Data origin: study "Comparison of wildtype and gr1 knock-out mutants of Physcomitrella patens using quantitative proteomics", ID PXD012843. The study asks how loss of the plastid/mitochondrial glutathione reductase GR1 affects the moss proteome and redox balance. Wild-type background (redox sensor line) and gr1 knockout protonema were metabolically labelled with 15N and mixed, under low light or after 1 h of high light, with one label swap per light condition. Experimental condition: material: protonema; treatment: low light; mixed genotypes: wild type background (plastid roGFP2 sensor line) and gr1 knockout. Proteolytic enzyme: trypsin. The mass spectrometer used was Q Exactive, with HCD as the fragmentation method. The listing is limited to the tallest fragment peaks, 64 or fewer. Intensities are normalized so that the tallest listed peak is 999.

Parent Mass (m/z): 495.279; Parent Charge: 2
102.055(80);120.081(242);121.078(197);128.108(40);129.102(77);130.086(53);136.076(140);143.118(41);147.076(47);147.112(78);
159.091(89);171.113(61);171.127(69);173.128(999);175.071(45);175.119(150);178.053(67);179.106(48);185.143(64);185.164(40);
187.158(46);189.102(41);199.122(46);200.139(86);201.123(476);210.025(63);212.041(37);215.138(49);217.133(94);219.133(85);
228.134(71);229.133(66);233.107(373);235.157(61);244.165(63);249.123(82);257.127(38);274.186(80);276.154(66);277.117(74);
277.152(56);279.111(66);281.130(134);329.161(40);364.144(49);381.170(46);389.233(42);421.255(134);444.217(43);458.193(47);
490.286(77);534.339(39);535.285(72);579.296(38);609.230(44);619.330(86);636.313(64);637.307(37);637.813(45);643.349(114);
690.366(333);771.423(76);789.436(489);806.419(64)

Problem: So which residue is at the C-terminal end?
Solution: K, that is, lysine.

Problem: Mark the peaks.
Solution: 147.112 y1; 276.154 y2; 490.286 y4; 619.330 y5; 690.366 y6; 789.436 y7; 201.123 b2; 129.102 y1-H2O; 130.086 y1-NH3; 771.423 y7-H2O; 173.128 a2; 143.118 internal VA-CO; 171.113 internal VA; 215.138 internal TL; 102.055 immonium E

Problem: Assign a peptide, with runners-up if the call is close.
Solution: {"SLVAETLEK": "firm"}

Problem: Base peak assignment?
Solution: The peak at m/z 173.128 comes from a2, that is, the first 2 residues (SL), charge 1+, minus CO.

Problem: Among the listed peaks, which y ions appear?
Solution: y1, y2, y4, y5, y6 and y7.

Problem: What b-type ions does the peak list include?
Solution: b2.